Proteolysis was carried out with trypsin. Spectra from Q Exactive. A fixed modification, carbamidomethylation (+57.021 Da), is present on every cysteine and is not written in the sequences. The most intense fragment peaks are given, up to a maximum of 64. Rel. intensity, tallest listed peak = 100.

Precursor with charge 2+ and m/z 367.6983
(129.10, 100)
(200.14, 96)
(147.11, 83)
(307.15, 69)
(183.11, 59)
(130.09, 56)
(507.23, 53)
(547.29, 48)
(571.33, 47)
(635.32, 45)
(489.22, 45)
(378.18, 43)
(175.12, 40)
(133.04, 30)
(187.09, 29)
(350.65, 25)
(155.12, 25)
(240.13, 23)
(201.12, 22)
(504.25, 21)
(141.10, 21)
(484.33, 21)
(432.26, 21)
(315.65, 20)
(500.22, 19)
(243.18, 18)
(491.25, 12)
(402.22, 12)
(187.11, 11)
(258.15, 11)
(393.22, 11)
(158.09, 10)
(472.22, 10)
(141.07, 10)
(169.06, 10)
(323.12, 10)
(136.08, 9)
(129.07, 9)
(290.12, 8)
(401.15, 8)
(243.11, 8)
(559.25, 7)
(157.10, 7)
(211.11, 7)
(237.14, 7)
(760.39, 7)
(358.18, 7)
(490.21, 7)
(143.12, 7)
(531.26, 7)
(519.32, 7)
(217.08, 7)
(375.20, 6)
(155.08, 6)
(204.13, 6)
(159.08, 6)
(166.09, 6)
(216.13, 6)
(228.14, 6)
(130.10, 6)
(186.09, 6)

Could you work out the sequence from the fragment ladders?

The 2+ precursor ion, m/z 367.6983, has neutral mass 733.382 Da.

y series, C-terminal residue first, counted from water plus a proton (19.018):
y1 147.11: +128.09 = K
y3 393.22: +246.11 = a gap (could be M(+15.99) + V, in either order)
y? 635.32: +242.10 = a gap (could be N + Q, in either order)
The gap from the last y ion to the whole peptide (MH+) is 99.07, which corresponds to V

The b ladder begins at 1.007 (a proton) and is read from the N-terminus:
b? 157.10: +156.09 = a gap (could be R, or G + V, in either order)
b? 228.14: +71.04 = A
b? 489.22: +261.08 = a gap (could be C(+57.02) + T, or M(+15.99) + N, in either order)
The gap from the last b ion to the whole peptide (MH+, less water) is 227.16, which corresponds to a gap (could be K + V, in either order)

Between the cleavages of b 157.10 and y 635.32, by the precursor mass: 57.02 = G
Between the cleavages of b 228.14 and y 393.22, by the precursor mass: 114.04 = N
Between the cleavages of b 489.22 and y 393.22, by the precursor mass: 147.04 = M(+15.99)
Between the cleavages of b 489.22 and y 147.11, by the precursor mass: 99.07 = V

With a calculated mass of 733.379 Da, VGANM(+15.99)VK is the matched peptide.

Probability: 98%
Fragment ions: y1+ (147.11) | y3+ (393.22) | y6+ (635.32) | b2+ (157.10) | b3+ (228.14) | b5+ (489.22) | y1-NH3+ (130.09) | y6-CH4SO+ (571.33) | a2+ (129.10) | a3+ (200.14) | GAN internal (243.11)